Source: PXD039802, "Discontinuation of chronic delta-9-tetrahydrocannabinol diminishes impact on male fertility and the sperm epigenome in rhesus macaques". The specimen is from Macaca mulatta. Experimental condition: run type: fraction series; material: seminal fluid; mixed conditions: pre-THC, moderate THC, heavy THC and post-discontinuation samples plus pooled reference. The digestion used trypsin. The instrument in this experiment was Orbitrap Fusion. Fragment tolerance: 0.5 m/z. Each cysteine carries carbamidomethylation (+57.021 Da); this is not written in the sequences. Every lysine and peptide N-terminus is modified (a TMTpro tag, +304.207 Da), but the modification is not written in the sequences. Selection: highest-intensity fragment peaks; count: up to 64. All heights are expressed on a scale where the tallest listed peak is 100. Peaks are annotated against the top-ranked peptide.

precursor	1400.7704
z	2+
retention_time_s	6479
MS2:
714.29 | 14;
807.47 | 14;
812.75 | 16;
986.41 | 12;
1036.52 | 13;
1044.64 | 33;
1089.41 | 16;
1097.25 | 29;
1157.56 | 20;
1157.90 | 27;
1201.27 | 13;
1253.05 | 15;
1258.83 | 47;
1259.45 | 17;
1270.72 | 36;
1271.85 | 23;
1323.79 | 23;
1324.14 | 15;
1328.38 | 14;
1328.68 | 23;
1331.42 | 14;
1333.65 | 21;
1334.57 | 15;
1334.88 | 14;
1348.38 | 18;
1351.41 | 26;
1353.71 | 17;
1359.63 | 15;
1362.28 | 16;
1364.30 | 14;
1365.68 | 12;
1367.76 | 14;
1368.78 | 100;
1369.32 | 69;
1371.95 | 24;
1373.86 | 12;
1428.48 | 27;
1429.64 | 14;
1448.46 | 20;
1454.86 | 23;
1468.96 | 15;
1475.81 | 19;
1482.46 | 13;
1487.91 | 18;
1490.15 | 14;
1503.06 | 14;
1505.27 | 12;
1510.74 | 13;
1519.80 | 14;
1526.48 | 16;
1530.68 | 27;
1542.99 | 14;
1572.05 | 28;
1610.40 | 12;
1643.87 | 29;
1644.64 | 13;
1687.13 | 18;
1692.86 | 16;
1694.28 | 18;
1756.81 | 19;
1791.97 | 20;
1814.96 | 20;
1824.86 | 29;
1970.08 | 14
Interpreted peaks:
y5 986.41
y9 1328.68
y11 1530.68
y12 1643.87
y13 1756.81
y15 1970.08
b8 1044.64
b9 1157.90
b10 1270.72
b11 1371.95
b16 1814.96
b11-H2O 1353.71
b12-H2O 1454.86
b10 13C 1271.85
Best candidate: ILATGANVILTTGGIDDM[Oxidation]CLK (0.90)
Modifications: oxidation on M18
Chemical formula: C109[13C]14H212N26[15N]4O38S2
Calculated monoisotopic mass: 2799.5371 Da
Share of listed intensity explained: 25%
Cleavages seen: 7 of 20
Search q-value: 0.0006
Observed mass: 2799.526 Da
Stretches of unproven order: I1-A6, N7-V8, G13-D16, D17-K21